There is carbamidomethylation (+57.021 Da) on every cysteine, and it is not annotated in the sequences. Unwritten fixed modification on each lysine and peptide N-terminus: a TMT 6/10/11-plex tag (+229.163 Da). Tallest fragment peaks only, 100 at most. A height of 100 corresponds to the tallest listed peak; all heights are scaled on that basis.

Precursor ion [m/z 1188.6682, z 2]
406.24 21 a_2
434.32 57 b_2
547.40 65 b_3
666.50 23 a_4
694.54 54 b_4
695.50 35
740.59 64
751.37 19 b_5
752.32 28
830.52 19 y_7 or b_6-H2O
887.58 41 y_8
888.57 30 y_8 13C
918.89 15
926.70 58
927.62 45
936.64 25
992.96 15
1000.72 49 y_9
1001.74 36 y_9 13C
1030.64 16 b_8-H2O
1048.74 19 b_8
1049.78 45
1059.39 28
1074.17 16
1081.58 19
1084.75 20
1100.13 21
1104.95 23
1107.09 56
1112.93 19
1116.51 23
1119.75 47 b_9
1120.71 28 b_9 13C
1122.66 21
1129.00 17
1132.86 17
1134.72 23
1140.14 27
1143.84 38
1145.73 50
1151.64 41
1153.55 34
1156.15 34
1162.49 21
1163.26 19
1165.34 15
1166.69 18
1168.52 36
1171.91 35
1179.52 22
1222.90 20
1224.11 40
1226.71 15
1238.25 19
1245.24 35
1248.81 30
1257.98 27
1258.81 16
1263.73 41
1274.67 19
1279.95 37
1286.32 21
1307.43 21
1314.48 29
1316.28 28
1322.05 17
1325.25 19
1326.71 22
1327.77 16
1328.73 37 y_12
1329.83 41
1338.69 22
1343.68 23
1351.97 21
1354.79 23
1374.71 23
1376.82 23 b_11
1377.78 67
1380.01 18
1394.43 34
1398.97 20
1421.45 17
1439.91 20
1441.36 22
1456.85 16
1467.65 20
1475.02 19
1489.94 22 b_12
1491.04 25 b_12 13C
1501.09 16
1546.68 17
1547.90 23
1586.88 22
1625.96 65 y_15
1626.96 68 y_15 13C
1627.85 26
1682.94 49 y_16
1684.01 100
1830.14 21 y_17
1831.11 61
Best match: GFLFGPSLAQELGLGCVLIR
Match probability: 99%
Mods: only the fixed ones; Calculated monoisotopic mass: 2375.3238 Da; Mass error: -0.8 ppm; Explained intensity: 28%; Protein's organism: Homo sapiens; Stretches of unproven order: G1-F2, P6-L8, Q10-E11, G13-R20

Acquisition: Organism of origin: Homo sapiens. Peptides were generated by digestion with trypsin. Spectra from Orbitrap Fusion, fragmentation method CID. Expect fragment mass errors of up to 0.5 m/z.